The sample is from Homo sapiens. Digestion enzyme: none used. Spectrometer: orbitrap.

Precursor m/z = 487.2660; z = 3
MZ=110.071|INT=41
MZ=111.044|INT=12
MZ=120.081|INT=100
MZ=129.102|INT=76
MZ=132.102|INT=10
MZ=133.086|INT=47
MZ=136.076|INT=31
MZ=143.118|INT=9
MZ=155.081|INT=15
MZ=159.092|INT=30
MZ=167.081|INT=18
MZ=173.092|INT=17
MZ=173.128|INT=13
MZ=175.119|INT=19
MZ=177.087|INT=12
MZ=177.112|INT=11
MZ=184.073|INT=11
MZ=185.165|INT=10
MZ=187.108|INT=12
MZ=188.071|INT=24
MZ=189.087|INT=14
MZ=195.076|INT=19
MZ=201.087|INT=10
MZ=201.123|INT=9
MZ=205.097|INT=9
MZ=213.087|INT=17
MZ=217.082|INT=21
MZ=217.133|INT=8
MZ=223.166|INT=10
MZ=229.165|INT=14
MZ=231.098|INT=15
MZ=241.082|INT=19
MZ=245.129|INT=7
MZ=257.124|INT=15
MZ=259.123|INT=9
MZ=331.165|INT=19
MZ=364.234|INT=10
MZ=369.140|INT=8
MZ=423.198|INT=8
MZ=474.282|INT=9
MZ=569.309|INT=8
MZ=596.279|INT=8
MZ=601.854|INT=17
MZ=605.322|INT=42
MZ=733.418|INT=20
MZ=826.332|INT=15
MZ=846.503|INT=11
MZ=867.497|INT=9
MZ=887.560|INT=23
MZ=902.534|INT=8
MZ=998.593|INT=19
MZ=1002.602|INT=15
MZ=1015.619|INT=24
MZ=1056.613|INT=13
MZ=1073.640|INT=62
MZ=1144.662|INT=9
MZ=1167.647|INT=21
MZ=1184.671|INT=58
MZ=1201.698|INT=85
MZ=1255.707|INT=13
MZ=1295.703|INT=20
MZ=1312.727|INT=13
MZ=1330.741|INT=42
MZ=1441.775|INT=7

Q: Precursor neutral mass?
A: With 1.00728 as the proton mass, (m/z − 1.00728) × 3 = 1458.776 Da.

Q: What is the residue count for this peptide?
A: It has 11 residues.

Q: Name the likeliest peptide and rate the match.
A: EEQARLKMRLW (prob. 0.99)

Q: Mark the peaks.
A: 159.092 is W immonium; 205.097 is y(1); 231.098 is a(2); 241.082 is b(2)-H2O; 369.140 is b(3)-H2O; 474.282 is y(3); 596.279 is b(5)-H2O; 605.322 is y(4); 733.418 is y(5); 846.503 is y(6); 1002.602 is y(7); 1056.613 is y(8)-NH3; 1073.640 is y(8); 1184.671 is y(9)-NH3; 1201.698 is y(9); 1312.727 is y(10)-H2O; 1330.741 is y(10)

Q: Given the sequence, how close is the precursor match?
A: The calculated value is m/z 487.2661, and the resulting error is -0.3 ppm.

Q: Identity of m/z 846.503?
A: Peak m/z 846.503 -> y(6): the last 6 residues (LKMRLW), charge 1+.